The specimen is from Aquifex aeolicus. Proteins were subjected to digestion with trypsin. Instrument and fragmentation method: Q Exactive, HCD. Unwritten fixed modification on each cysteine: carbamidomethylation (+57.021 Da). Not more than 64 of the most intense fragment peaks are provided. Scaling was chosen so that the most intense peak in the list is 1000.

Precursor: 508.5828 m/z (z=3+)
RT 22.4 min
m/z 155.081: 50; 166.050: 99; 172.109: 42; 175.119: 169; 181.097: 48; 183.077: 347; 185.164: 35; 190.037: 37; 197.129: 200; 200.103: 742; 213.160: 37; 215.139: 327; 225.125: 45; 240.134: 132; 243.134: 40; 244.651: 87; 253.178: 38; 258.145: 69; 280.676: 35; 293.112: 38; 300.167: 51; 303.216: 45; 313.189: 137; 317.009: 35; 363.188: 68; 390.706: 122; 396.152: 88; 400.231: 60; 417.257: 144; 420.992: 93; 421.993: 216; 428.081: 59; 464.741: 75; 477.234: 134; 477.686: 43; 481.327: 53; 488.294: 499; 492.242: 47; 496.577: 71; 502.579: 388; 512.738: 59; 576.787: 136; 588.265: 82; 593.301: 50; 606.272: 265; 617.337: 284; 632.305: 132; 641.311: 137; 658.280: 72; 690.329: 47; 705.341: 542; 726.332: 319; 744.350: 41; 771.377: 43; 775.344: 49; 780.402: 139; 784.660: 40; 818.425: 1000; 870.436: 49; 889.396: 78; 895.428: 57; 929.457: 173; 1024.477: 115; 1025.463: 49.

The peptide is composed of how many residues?
Residue count: 12.

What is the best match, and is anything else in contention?
EIEKEDYEANKR
Assignment confidence: 99%
Not ruled out: none

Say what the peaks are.
y(1) = 175.119; y(2) = 303.216; y(3) = 417.257; y(4) = 488.294; y(4) 2+ = 244.651; y(5) = 617.337; y(6) = 780.402; y(6) 2+ = 390.706; y(7) = 895.428; y(8) = 1024.477; y(8) 2+ = 512.738; y(9) 2+ = 576.787; y(10) 2+ = 641.311; b(2) = 243.134; b(6) = 744.350; y(3)-NH3 = 400.231; y(5)-H2O 2+ = 300.167; y(10)-H2O 2+ = 632.305; b(2)-H2O = 225.125; b(6)-H2O = 726.332; b(7)-H2O = 889.396; a(2) = 215.139; p-H2O 3+ = 502.579